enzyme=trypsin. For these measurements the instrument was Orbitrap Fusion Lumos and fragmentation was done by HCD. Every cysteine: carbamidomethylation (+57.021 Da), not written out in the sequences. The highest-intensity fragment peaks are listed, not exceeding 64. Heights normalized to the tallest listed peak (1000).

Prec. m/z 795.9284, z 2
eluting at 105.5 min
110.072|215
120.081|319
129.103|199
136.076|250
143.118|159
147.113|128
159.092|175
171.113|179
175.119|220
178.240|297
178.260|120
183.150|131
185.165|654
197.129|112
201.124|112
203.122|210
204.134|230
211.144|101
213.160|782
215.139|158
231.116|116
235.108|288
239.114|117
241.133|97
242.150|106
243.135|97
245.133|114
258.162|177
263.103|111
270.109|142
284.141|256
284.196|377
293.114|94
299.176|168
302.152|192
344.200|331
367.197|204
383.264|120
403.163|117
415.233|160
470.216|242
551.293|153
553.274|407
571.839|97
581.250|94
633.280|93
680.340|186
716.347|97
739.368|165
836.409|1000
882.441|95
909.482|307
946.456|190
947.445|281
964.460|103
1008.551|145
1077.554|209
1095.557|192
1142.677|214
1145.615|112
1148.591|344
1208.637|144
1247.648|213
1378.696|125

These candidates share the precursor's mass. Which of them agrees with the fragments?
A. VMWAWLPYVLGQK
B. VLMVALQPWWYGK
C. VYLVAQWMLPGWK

B

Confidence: 99%
Fragment matches:
| m/z | ion |
|---|---|
| 129.103 | y(1)-H2O |
| 136.076 | Y immonium |
| 147.113 | y(1) |
| 159.092 | W immonium |
| 185.165 | a(2) |
| 203.122 | internal-MV-CO |
| 204.134 | y(2) |
| 213.160 | b(2) |
| 231.116 | internal-MV |
| 242.150 | internal-LQ |
| 245.133 | internal-LM |
| 284.141 | internal-PW |
| 302.152 | internal-MVA |
| 344.200 | b(3) |
| 367.197 | y(3) |
| 470.216 | internal-PWW |
| 553.274 | y(4) |
| 633.280 | internal-PWWY |
| 836.409 | y(6) |
| 947.445 | y(7)-NH3 |
| 964.460 | y(7) |
| 1077.554 | y(8) |
| 1148.591 | y(9) |
| 1247.648 | y(10) |
| 1378.696 | y(11) |
Probably co-isolated: GILVIDGAMSGIGFLK [z=2] - b(2) 171.113, b(3) 284.196, b(4) 383.264, y(11) 1095.557, y(12) 1208.637